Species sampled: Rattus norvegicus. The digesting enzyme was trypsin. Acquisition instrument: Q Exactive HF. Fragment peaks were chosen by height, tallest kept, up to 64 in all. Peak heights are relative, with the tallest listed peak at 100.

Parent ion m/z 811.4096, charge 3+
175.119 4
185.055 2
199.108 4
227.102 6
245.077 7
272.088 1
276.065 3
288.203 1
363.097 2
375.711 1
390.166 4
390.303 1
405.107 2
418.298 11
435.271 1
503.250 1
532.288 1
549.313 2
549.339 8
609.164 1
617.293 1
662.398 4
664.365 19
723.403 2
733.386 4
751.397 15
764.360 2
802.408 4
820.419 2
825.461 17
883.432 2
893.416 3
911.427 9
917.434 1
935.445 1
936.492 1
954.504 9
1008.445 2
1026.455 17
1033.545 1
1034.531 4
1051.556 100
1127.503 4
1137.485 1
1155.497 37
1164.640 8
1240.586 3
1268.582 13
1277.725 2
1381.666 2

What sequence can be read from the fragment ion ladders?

Given a precursor m/z of 811.4096 and a charge of 3+, the neutral mass equals 2431.207 Da.

y ladder (C-terminus first), start = water + proton (19.018):
y1 175.119: +156.101 = R
y2 288.203: +113.084 = L/I
y3 435.271: +147.068 = F
y4 549.313: +114.042 = N
y5 662.398: +113.085 = L/I
y6 825.461: +163.063 = Y
y7 954.504: +129.043 = E
y8 1051.556: +97.052 = P
y9 1164.640: +113.084 = L/I
y10 1277.725: +113.085 = L/I
Mass difference, last y ion to MH+: 1154.49 = an open gap

Take a proton (1.007) as the start and read the b series from the N-terminus:
b1 418.298: +417.291 = L/I with the terminal +304.21
b2 549.339: +131.041 = M
b3 664.365: +115.026 = D
b4 751.397: +87.032 = S
b5 911.427: +160.030 = C(+57.02)
b6 1026.455: +115.028 = D
b7 1155.497: +129.042 = E
b8 1268.582: +113.085 = L/I
b9 1381.666: +113.084 = L/I

The peptide comes out as [+304.2071]-IMDSC[+57.0215]DELIPEYLNFIR, calculated mass 2431.209 Da. The mass differences alone cannot distinguish L from I.

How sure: 0.99
Interpreted peaks: 175.119 [y1] | 288.203 [y2] | 435.271 [y3] | 549.313 [y4] | 662.398 [y5] | 825.461 [y6] | 954.504 [y7] | 1051.556 [y8] | 1164.640 [y9] | 1277.725 [y10] | 418.298 [b1] | 549.339 [b2] | 664.365 [b3] | 751.397 [b4] | 911.427 [b5] | 1026.455 [b6] | 1155.497 [b7] | 1268.582 [b8] | 1381.666 [b9] | 532.288 [y4-NH3] | 936.492 [y7-H2O] | 1033.545 [y8-H2O] | 1034.531 [y8-NH3] | 733.386 [b4-H2O] | 893.416 [b5-H2O] | 1008.445 [b6-H2O] | 1137.485 [b7-H2O] | 390.303 [a1] | 723.403 [a4] | 883.432 [a5] | 1127.503 [a7] | 1240.586 [a8] | 199.108 [int(PE-CO)] | 227.102 [int(PE)] | 245.077 [int(DE)] | 276.065 [int(C[+57.0215]D)] | 363.097 [int(DSC[+57.0215])] | 390.166 [int(PEY)] | 405.107 [int(C[+57.0215]DE)] | 503.250 [int(IPEY)] | 617.293 [int(PEYLN)] | 764.360 [int(PEYLNF)]